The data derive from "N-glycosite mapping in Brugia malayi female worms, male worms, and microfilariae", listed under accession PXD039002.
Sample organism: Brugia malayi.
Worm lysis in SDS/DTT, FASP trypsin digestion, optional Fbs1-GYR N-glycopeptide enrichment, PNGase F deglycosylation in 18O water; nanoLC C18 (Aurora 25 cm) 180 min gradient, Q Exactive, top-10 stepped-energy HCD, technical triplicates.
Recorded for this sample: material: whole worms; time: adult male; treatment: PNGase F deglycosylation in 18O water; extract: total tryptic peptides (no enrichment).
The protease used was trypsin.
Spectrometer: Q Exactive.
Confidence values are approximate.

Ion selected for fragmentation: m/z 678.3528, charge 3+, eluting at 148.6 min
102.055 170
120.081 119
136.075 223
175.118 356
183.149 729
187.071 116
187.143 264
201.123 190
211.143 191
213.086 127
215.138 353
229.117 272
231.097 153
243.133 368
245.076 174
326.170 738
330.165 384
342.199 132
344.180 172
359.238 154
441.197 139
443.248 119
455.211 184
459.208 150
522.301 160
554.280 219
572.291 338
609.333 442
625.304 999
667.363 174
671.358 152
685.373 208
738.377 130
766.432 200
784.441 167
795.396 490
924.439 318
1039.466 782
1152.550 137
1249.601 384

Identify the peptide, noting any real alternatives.
IETIDIVPIDEGESYALR (98%)

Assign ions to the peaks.
* 175.118 = y1
* 359.238 = y3
* 522.301 = y4
* 609.333 = y5
* 738.377 = y6
* 795.396 = y7
* 924.439 = y8
* 1039.466 = y9
* 1152.550 = y10
* 1249.601 = y11
* 625.304 = y11^2
* 243.133 = b2
* 344.180 = b3
* 572.291 = b5
* 685.373 = b6
* 784.441 = b7
* 326.170 = b3-H2O
* 554.280 = b5-H2O
* 667.363 = b6-H2O
* 766.432 = b7-H2O
* 215.138 = a2
* 183.149 = int(PI-CO)
* 187.071 = int(EG)
* 201.123 = int(ID-CO)
* 211.143 = int(PI)
* 213.086 = int(ET-H2O)
* 229.117 = int(ID)
* 231.097 = int(ET)
* 245.076 = int(DE)
* 330.165 = int(TID)
* 342.199 = int(IDI)
* 443.248 = int(TIDI)
* 455.211 = int(PIDE)
* 459.208 = int(ETID)
* 102.055 = imm E
* 136.075 = imm Y

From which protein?
Bm6990 (Bm6990, A0A1U7F3R9), residues 1919 to 1936; number of other genes with the same peptide: 1.